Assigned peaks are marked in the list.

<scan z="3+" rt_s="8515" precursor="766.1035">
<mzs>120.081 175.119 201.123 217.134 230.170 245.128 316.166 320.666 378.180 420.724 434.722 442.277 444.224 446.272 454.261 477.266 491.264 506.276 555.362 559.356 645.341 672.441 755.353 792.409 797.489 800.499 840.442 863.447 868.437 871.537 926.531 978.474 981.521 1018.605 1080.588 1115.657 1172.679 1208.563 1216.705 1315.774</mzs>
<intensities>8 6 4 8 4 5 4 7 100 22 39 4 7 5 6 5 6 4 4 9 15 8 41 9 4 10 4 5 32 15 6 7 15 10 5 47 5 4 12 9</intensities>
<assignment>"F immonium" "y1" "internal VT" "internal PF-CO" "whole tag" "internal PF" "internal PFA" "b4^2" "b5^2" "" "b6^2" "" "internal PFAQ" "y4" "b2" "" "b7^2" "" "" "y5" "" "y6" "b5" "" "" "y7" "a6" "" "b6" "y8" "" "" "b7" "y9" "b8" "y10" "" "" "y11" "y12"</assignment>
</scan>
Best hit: [+229.1629]-SHGEDLIVTPFAQILASLR
Reliability: 0.99
Elemental formula: C101[13C]4H171N26[15N]O30
Monoisotopic mass: 2295.2790 Da
Precursor mass error: +4.2 ppm
Backbone bonds with an ion: 14 of 18
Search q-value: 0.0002
Order not fixed by the main ion series: S1-H2, G3-E4, A16-L18
Apparently also in the isolation window: [+229.1629]-AETNFADTEVEELIAM[+15.9949]LR (3+), giving 506.276 (y4), 645.341 (b4), 792.409 (b5), 863.447 (b6), 978.474 (b7), 1208.563 (b9)

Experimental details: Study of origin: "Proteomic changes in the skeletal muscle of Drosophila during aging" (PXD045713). Sampled organism(s): Drosophila melanogaster. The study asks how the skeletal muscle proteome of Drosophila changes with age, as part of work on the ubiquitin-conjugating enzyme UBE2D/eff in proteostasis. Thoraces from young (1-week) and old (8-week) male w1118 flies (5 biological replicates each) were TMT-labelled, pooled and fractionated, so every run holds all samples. Sample conditions: run type: fraction series; strain: w1118; material: thorax (skeletal muscle), male; mixed conditions: age 1 week and 8 weeks; fraction: 14. Protein cleavage by trypsin. MS2 spectra: HCD, acquired on Orbitrap Fusion.